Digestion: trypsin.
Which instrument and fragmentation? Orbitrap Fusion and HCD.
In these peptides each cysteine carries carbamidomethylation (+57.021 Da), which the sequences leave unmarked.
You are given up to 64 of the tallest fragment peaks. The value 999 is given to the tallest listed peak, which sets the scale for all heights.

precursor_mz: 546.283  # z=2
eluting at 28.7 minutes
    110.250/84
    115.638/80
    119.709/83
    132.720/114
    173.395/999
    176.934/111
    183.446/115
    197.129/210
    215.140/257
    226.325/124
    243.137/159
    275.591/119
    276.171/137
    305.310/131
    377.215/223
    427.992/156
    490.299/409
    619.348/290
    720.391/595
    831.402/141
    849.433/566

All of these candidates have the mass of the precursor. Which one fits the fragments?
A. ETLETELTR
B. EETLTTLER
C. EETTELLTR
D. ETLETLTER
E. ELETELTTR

E

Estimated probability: 0.99
Peak annotations: y2 +TR = 276.171, y3 +T = 377.215, y4 +L = 490.299, y5 +E = 619.348, y6 +T = 720.391, y7 +E = 849.433, b2 +EL = 243.137, a2 = 215.140